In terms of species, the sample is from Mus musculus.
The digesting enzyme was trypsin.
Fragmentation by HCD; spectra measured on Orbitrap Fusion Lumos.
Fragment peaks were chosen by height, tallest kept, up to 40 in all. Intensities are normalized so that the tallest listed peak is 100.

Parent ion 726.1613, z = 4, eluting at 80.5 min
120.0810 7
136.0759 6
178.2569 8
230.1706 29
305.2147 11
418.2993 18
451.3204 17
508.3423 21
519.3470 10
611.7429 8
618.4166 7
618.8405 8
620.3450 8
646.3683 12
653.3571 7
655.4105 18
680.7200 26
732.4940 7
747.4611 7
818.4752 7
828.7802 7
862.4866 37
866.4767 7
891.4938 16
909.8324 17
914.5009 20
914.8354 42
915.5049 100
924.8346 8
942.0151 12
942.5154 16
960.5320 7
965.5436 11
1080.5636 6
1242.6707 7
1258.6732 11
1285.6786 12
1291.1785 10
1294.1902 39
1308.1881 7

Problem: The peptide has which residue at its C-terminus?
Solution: K = lysine.

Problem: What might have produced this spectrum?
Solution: (+304.21)-LTVEDLEK(+304.21)ERDFYFGK(+304.21)
How sure: confident

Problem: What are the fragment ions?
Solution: 120.08 -> Imm-F | 136.08 -> Imm-Y | 305.21 -> tag ion | 418.30 -> b1 | 451.32 -> y1 | 508.34 -> y2 | 519.35 -> b2 | 618.42 -> b3 | 618.84 -> y7^2 | 646.37 -> b11^3 | 655.41 -> y3 | 680.72 -> y11^3 | 747.46 -> b4 | 818.48 -> y4 | 828.78 -> y15^3 | 862.49 -> b5 | 960.53 -> b11-17^2 | 965.54 -> y5 | 1080.56 -> y6 | 1242.67 -> y15^2

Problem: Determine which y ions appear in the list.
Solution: y1, y2, y3, y4, y5, y6, y7, y11 and y15.

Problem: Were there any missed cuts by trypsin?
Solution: It contains 2, located after K8 and R10.